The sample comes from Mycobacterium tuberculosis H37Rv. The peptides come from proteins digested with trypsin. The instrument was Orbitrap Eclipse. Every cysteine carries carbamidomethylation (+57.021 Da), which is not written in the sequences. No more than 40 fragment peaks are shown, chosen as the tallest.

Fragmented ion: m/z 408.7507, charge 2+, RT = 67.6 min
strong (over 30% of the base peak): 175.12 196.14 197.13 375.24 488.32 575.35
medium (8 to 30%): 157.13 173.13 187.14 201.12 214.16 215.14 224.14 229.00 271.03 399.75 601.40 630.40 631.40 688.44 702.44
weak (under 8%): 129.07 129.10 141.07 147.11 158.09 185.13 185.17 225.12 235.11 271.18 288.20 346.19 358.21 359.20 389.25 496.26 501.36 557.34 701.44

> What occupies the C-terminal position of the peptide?
Arginine (R)

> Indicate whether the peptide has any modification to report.
No, there is none to report.

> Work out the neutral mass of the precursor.
Subtract 1.00728 from the m/z and multiply the result by 2: 815.487 Da.

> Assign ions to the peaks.
175.12 = y1, 288.20 = y2, 375.24 = y3, 488.32 = y4, 575.35 = y5, 688.44 = y6, 158.09 = y1-NH3, 271.18 = y2-NH3, 358.21 = y3-NH3, 557.34 = y5-H2O, 224.14 = b2-H2O, 225.12 = b2-NH3, 214.16 = a2, 399.75 = prec-H2O++, 173.13 = int(LS-CO), 201.12 = int(LS)

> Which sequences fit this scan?
QLSLSLR, 99%

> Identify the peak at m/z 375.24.
m/z 375.24 represents y3, namely the last 3 residues (SLR), charge 1+.